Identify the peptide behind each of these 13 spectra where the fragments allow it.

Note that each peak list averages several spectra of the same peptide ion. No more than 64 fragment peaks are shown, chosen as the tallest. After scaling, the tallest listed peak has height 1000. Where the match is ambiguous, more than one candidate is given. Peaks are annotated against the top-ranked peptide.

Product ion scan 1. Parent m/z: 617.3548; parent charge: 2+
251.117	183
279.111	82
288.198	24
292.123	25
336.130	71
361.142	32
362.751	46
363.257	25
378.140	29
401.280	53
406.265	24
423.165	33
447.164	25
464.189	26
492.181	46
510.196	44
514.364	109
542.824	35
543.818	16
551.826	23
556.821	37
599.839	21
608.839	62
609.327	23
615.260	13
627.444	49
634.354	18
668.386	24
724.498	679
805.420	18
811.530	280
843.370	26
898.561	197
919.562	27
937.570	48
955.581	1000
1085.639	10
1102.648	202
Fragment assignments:
251.12	a2
279.11	b2
288.20	y2
292.12	int FGS
336.13	b3
362.75	y6++
363.26	y6++ iso1
401.28	y3
406.27	y7++
423.17	b4
492.18	b5-H2O
510.20	b5
514.36	y4
542.82	y10-H2O++
551.83	y10++
608.84	parent-NH3++
627.44	y5
724.50	y6
811.53	y7
898.56	y8
937.57	y9-H2O
955.58	y9
1102.65	y10
Peptide call: MFGSSPIIILR
Match confidence: near certain
Formula: C57H96N14O14S; Backbone bonds with an ion: 9 of 10

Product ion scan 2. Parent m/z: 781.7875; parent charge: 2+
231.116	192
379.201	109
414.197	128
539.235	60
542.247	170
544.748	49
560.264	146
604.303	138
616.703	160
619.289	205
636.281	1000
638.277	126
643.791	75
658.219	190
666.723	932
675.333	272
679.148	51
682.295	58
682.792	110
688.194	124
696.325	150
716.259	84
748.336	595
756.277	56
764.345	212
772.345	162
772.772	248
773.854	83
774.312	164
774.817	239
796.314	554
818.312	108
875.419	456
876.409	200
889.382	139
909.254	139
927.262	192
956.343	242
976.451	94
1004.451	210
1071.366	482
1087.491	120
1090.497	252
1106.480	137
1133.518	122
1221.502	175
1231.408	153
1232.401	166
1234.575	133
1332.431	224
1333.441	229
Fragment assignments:
231.12	b2
379.20	y3
539.24	y4
636.28	y5
658.22	y10-NH3++
666.72	y10++
716.26	y11++
772.77	parent-H2O++
796.31	y6
909.25	b7-H2O
927.26	b7
956.34	y7
1071.37	y8
1231.41	y9
1232.40	y9 iso1
1332.43	y10
1333.44	y10 iso1
Peptide call: MVTC(cam)DC(cam)C(cam)PC(cam)FGR
Match confidence: near certain
Formula: C60H95N19O20S5; Backbone bonds with an ion: 9 of 11

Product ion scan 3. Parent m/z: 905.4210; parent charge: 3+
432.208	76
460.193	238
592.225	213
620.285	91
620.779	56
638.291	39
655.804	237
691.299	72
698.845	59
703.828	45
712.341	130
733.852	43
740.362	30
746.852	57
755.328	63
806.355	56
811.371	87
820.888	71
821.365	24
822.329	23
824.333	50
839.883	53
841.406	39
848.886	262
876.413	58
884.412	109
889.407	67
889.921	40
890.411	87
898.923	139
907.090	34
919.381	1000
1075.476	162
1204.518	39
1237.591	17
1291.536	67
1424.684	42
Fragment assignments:
432.21	y3
460.19	y7++
592.23	y4
620.29	b11++
620.78	b11++ iso1
655.80	b12++
691.30	y5
703.83	b13-NH3++
712.34	b13++
746.85	b14-H2O++
806.36	b7-NH3
811.37	b15-H2O++
822.33	y6
839.88	b16-H2O++
848.89	b16++
889.41	b17-H2O++
889.92	b17-NH3++
919.38	y7
1075.48	y9
1204.52	y10
1291.54	y11
Peptide call: LTHNGWNSTVEAISEGVPMVC(cam)C(cam)PR
Match confidence: very likely
Formula: C114H180N34O37S3; Backbone bonds with an ion: 11 of 23; Protein's organism: Zea mays

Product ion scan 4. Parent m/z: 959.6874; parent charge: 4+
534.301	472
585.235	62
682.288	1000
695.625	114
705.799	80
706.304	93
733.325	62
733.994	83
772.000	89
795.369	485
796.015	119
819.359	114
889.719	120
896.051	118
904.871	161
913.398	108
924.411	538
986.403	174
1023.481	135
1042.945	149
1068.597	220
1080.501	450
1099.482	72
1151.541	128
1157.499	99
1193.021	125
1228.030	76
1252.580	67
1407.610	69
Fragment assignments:
585.24	y4
682.29	y5
705.80	b13++
706.30	b13++ iso1
795.37	y6
904.87	b17++
924.41	y7
986.40	b18++
1023.48	y8
1042.95	b19++
1080.50	y9
1099.48	b20++
1151.54	y10
1228.03	b23++
1252.58	y11
Peptide call: LVGPEGEEHEFDAPDDAYILDAAETAGVELPYSC(cam)R
Match confidence: very likely
Formula: C167H247N41O61S; Backbone bonds with an ion: 14 of 34; Protein's organism: Zea mays

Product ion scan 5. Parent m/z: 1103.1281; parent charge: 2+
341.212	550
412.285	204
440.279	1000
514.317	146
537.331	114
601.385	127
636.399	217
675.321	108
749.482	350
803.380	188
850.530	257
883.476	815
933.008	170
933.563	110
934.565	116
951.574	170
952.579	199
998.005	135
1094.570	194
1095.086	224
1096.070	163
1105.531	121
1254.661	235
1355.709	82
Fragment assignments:
341.21	b3
412.29	a4
440.28	b4
537.33	b5
636.40	b6
675.32	y5
749.48	b7
803.38	y6
850.53	b8
883.48	y15++
933.01	y16++
933.56	b9-H2O
934.57	b9-H2O iso1
951.57	b9
952.58	b9 iso1
1254.66	y10
1355.71	y11
Peptide call: LQVVPVLTTPQLIQELEER
Match confidence: near certain
Formula: C99H169N25O31; Backbone bonds with an ion: 9 of 18

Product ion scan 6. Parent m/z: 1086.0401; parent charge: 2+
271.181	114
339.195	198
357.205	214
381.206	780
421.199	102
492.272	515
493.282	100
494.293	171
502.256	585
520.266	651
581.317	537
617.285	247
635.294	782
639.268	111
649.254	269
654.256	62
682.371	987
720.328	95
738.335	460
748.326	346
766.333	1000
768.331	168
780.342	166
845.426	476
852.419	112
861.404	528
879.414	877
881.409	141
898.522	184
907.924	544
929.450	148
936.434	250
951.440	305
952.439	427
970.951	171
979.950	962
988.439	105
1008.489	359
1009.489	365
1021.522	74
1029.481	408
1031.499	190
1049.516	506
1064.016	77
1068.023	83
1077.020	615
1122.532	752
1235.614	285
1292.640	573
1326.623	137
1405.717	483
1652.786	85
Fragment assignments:
339.20	b4-H2O
357.21	b4
381.21	y3
492.27	a5
493.28	a5 iso1
494.29	y4
502.26	b5-H2O
520.27	b5
581.32	y5
617.29	b6-H2O
635.29	b6
682.37	y6
738.34	a7
748.33	b7-H2O
766.33	b7
845.43	y7
861.40	b8-H2O
879.41	b8
907.92	y15++
936.43	b9
951.44	y16++
970.95	y17-H2O++
979.95	y17++
1008.49	y8
1009.49	y8 iso1
1021.52	a10
1029.48	y18++
1031.50	b10-H2O
1049.52	b10
1077.02	parent-H2O++
1122.53	y9
1235.61	y10
1292.64	y11
1326.62	b12
1405.72	y12
Peptide call: LVGSYN(deam)MLGINYYTSIFSK
Match confidence: near certain
Formula: C101H151N21O30S; Backbone bonds with an ion: 16 of 18; Protein's organism: Zea mays

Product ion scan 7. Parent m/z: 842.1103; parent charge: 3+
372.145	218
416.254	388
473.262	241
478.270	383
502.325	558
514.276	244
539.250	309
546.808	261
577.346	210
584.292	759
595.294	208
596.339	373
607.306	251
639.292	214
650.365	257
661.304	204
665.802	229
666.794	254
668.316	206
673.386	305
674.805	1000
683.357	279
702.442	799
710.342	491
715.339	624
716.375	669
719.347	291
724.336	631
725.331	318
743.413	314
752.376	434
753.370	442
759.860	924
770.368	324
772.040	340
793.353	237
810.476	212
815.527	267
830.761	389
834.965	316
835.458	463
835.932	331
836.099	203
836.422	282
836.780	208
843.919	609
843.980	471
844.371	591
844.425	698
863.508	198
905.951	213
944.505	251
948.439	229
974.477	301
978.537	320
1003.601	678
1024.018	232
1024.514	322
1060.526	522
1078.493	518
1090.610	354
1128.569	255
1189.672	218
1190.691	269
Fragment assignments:
416.25	y4
478.27	b5
577.35	b6
668.32	y11++
716.38	y6
752.38	y20+++
836.10	parent-H2O+++
836.42	parent-NH3+++
974.48	y17++
1024.02	y18++
1024.51	y18++ iso1
1090.61	b11
1189.67	b12
1190.69	b12 iso1
Peptide call: LVGHAVTLADIVMTC(cam)NLYHGIAR
Match confidence: very likely
Formula: C111H182N32O31S2; Backbone bonds with an ion: 7 of 22

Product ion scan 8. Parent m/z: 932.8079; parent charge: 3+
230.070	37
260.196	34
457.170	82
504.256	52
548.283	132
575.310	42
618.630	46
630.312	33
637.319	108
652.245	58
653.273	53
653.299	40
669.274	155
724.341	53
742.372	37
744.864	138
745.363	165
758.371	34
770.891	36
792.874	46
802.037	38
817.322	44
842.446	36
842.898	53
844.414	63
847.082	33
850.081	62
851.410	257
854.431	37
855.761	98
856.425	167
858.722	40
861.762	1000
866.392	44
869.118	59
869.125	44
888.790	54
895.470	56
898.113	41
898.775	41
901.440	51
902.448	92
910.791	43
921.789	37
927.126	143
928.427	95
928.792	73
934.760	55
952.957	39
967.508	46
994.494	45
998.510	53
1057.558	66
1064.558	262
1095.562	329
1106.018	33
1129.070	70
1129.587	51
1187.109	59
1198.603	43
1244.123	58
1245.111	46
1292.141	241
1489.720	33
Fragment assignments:
260.20	y2
504.26	y4
548.28	y9++
652.25	b6-NH3
669.27	b6
842.90	b16-NH3++
851.41	b16++
861.76	y23+++
902.45	y16++
927.13	parent-NH3+++
998.51	y8
1064.56	y19++
1095.56	y9
1129.07	y20++
1129.59	y20++ iso1
1292.14	y23++
Peptide call: NVPDNEPVKPPALDNTPFTFVEDLK
Match confidence: very likely
Formula: C127H194N30O41; Backbone bonds with an ion: 8 of 24

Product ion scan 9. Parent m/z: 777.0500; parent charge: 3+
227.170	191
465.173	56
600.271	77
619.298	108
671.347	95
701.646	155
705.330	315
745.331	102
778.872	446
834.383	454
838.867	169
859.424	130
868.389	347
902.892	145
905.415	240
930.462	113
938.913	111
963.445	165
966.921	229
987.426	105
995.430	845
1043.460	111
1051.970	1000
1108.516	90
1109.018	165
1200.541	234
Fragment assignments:
227.17	b2
619.30	y6
701.65	y23+++
834.38	y9
838.87	y18++
902.89	y19++
905.42	y10
963.45	b21++
966.92	y21++
995.43	y22++
1043.46	y23-NH3++
1051.97	y23++
1108.52	y24++
1109.02	y24++ iso1
Peptide call: LLLGGAQGMHGANFGAGASSQAADK
Match confidence: very likely
Formula: C98H157N31O33S; Backbone bonds with an ion: 10 of 24

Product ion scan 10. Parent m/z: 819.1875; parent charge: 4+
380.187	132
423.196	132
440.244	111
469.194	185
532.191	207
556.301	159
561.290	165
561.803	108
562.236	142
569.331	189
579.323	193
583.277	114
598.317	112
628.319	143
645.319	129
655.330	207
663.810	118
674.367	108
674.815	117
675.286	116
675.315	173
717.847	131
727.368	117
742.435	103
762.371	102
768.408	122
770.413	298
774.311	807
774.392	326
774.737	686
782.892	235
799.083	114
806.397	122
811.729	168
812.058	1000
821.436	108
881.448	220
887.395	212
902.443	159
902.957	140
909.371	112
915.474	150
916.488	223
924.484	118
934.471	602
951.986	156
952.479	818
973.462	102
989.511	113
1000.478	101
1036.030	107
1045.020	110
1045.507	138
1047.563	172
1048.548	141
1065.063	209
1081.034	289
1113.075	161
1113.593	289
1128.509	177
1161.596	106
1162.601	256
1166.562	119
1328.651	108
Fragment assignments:
380.19	int PPGQ
423.20	int PPPM
556.30	b5
569.33	y5
579.32	y11++
774.74	y21+++
881.45	b8
915.47	y16++
924.48	a9
934.47	b9-H2O
952.48	b9
1036.03	y18++
1113.08	y20++
1113.59	y20++ iso1
1161.60	y21++
Peptide call: LPFTPPPMAPPGQLYQPFHPPPSPLPPSLR
Match confidence: very likely
Formula: C158H233N37O37S; Backbone bonds with an ion: 8 of 29; Protein's organism: Zea mays

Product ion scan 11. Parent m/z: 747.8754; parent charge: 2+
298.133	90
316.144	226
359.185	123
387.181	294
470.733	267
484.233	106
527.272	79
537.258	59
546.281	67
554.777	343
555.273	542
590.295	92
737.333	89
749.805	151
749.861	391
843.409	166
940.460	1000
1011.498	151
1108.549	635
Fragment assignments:
298.13	b3-H2O
316.14	b3
359.19	a4
387.18	b4
470.73	y9++
484.23	b5
527.27	a6
537.26	b6-H2O
546.28	y5
554.78	y11++
555.27	b6
590.30	y12++
843.41	y8
940.46	y9
1011.50	y10
1108.55	y11
Peptide call: LSDAPAPPAENLN(deam)GK
Match confidence: likely
Also possible: LSDAPAPPAEN(deam)LNGK [long shot]

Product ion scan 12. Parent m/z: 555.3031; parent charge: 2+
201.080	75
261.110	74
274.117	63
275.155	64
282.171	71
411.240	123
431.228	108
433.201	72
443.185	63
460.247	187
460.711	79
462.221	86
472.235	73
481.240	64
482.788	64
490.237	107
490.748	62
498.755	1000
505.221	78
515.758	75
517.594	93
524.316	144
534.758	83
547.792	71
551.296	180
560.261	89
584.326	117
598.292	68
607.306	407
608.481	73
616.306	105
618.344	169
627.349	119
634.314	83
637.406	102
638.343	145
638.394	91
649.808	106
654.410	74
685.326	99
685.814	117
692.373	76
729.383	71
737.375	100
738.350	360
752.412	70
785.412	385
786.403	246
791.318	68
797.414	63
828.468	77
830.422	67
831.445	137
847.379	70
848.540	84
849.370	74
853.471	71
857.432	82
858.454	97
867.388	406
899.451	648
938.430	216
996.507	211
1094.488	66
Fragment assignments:
490.24	y9-NH3++
498.76	y9++
598.29	b6-H2O
616.31	b6
638.34	y6
729.38	b7
785.41	y7
786.40	y7 iso1
899.45	y8
996.51	y9
Peptide call: LPNFSGIFSK
Match confidence: near certain
Formula: C53H80N12O14; Backbone bonds with an ion: 6 of 9

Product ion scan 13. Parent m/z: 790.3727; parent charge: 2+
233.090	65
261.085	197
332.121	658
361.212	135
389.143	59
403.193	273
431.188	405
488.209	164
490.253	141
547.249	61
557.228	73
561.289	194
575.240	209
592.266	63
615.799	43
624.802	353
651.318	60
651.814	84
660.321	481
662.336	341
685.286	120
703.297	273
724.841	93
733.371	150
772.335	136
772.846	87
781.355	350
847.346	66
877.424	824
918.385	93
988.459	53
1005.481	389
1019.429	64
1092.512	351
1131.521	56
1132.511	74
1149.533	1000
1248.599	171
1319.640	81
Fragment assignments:
233.09	a2
261.09	b2
332.12	b3
361.21	y3
403.19	a4
431.19	b4
488.21	b5
490.25	y4
547.25	a6
557.23	b6-H2O
561.29	y5
575.24	b6
615.80	y13-H2O++
624.80	y13++
651.32	y14-H2O++
651.81	y14-H2O++ iso1
660.32	y14++
662.34	y6
685.29	b7-H2O
703.30	b7
724.84	y15++
733.37	y7
781.36	parent-H2O++
847.35	b9
877.42	y9
918.39	b10
988.46	y10-NH3
1005.48	y10
1019.43	b11
1092.51	y11
1131.52	y12-H2O
1132.51	y12-NH3
1149.53	y12
1248.60	y13
1319.64	y14
Peptide call: MEAVGSQSGATAESVR
Match confidence: near certain
Formula: C62H106N20O26S; Backbone bonds with an ion: 12 of 15

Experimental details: The sample was obtained from Zea mays. These are CID spectra.